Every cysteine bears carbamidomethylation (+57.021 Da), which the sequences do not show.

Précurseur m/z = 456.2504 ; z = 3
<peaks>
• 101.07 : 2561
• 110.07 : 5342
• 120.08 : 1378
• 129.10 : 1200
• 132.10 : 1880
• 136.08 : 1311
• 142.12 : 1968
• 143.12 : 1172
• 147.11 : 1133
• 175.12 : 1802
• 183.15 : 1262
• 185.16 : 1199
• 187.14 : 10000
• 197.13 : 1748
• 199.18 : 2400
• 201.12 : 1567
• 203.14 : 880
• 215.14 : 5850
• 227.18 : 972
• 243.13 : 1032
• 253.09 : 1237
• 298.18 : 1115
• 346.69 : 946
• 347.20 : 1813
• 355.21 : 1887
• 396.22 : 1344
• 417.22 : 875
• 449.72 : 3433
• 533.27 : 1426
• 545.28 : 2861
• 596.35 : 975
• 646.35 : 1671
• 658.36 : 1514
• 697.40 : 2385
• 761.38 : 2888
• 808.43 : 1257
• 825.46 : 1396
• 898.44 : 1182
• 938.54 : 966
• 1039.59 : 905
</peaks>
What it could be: {"ILEIHDLADTAR": "confident, 99%"}
Calculated mass: 1365.7252 Da
Matched intensity: 29%
Cleavages seen: 7 of 11
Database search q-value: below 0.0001
Observed mass: 1365.729 Da
Order not fixed by the main ion series: E3-I4, A8-D9, T10-A11
Fragment annotation: [(175.12, "y1 +R"), (347.20, "y3 +TA"), (533.27, "y5 +AD"), (646.35, "y6 +L"), (761.38, "y7 +D"), (898.44, "y8 +H"), (449.72, "y8^2"), (227.18, "b2 +IL"), (199.18, "a2"), (110.07, "immonium H")]
Probably mixed in: ITLTLQTLQHAK, charge 3, m/z 456.27; its peaks: y1 147.11, b2 215.14, y3 355.21, y5 596.35, y6 697.40, y7 825.46, y8 938.54, y9 1039.59

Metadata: The protein sample was treated with trypsin for digestion. The data were collected using HCD fragmentation.